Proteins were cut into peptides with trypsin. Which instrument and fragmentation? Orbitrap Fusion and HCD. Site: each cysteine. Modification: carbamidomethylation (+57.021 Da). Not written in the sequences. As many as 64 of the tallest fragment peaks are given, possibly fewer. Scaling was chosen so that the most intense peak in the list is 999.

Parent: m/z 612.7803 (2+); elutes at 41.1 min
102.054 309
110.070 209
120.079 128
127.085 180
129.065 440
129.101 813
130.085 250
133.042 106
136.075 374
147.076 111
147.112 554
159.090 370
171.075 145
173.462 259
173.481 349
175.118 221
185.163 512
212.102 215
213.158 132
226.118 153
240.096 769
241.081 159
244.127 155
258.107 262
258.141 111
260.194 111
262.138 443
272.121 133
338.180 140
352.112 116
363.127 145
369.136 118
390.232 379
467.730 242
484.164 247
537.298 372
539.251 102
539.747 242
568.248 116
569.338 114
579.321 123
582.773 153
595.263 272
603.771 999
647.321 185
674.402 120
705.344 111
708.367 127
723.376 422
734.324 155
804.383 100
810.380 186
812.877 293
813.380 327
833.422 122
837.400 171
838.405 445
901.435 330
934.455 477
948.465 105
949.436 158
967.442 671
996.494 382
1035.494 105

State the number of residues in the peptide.
9 amino acid residues.

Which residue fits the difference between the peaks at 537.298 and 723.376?
For a gap of 186.078, the match is tryptophan (W), with residue mass 186.079.

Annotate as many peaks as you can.
147.112 -> y1; 262.138 -> y2; 390.232 -> y3; 537.298 -> y4; 723.376 -> y5; 838.405 -> y6; 967.442 -> y7; 258.107 -> b2; 129.101 -> y1-H2O; 130.085 -> y1-NH3; 244.127 -> y2-H2O; 949.436 -> y7-H2O; 539.251 -> y8-H2O(2+); 240.096 -> b2-H2O; 241.081 -> b2-NH3; 369.136 -> b3-H2O; 484.164 -> b4-H2O; 102.054 -> a1; 603.771 -> parent-H2O(2+); 120.079 -> immonium F; 159.090 -> immonium W

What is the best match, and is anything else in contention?
EQEDWFKDK
Match probability: 99%